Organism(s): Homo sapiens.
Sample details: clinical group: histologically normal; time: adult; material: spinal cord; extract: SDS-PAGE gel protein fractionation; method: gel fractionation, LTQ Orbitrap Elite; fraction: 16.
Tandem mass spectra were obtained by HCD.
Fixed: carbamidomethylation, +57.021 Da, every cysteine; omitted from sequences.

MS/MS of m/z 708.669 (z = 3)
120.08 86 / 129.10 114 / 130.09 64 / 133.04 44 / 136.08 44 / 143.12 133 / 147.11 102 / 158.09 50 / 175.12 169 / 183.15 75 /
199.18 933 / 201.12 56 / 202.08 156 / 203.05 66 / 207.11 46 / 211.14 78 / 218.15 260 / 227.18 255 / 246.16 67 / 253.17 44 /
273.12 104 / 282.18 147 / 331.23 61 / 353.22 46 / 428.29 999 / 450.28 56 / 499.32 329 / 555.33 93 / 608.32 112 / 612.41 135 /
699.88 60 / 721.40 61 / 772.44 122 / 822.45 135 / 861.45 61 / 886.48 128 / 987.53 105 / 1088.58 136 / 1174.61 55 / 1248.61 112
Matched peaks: 147.11: y1 +K, 218.15: y2 +A, 331.23: y3 +L, 428.29: y4 +P, 499.32: y5 +A, 612.41: y6 +L, 772.44: y7 +C, 886.48: y8 +N, 987.53: y9 +T, 1088.58: y10 +T, 1248.61: y11 +C, 129.10: y1-H2O, 130.09: y1-NH3, 201.12: y2-NH3, 183.15: int(PL-CO), 202.08: int(SN), 211.14: int(PL), 273.12: int(SNA), 282.18: int(LAP), 353.22: int(APLA), 133.04: imm. C(cam)
Suggested sequence: (carb)-M(ox)NIVSNASCTTNCLAPLAK [very high, 99%]
PTMs: carbamylation on the N-terminus and oxidation on M1
Elemental formula: C85H146N26O31S3
Calculated mass: 2122.9809 Da
Explained intensity: 57%
Cleavages seen: 11 of 18
Source protein: Glyceraldehyde-3-phosphate dehydrogenase, testis-specific (GAPDHS, O14556)
Residues whose order the peaks leave open: M1-S8